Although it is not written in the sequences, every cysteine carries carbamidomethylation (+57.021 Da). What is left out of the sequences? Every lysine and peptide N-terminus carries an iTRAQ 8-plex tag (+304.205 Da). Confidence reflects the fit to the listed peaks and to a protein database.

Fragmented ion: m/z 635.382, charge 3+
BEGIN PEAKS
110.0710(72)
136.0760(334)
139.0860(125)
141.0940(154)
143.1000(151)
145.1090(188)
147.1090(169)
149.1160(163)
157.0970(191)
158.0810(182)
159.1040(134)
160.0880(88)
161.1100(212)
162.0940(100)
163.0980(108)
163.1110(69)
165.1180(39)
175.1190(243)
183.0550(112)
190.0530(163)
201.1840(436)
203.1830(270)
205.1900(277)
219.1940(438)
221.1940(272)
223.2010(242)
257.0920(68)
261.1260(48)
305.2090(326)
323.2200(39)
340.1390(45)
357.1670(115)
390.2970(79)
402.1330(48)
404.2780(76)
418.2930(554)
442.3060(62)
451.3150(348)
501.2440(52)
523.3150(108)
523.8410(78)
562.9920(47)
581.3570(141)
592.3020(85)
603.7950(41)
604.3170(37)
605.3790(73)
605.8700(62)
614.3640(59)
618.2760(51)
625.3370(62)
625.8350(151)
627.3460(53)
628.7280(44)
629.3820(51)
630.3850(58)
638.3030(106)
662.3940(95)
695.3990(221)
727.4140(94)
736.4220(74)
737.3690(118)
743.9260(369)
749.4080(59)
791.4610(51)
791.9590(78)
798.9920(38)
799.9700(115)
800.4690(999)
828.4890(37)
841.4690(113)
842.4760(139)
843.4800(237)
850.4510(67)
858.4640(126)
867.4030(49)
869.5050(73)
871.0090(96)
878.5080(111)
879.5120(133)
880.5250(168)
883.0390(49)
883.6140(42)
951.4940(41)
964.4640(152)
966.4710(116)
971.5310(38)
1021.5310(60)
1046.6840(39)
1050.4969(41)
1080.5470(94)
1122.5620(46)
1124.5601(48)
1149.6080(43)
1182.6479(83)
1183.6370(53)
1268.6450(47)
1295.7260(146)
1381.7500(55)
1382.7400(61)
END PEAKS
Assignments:
418.2930 → b1
743.9260 → y6^2+
451.3150 → y1
136.0760 → Y immonium
305.2090 → intact tag
695.3990 → b3
581.3570 → b2
858.4640 → b4
662.3940 → y5^2+
727.4140 → b6^2+
390.2970 → a1
523.8410 → y3^2+
605.3790 → y4^2+
442.3060 → y2^2+
1021.5310 → b5
629.3820 → p-18^3+
883.6140 → y2
1046.6840 → y3
Best match: IYNYYKK, probability 0.99
Modifications: only the fixed ones
Matched intensity: 24%
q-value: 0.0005
Source protein: Transaldolase (PTTT1_LOCUS7228, A0A8J9X1Q8)
Protein positions: 135-141
Taxon: Phaeodactylum tricornutum
Neutral mass: 1903.124 Da
Stretches of unproven order: none

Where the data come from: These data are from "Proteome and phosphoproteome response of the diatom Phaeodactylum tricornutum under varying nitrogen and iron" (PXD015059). The sample originates from Phaeodactylum tricornutum. Trypsin digestion, iTRAQ 8-plex labelling, fractionation, IMAC phosphopeptide enrichment for phospho runs, LC-MS/MS on LTQ Orbitrap Velos or Velos Pro. The sample: material: cells. Protease for the digest: trypsin. Spectra were acquired on LTQ Orbitrap Velos.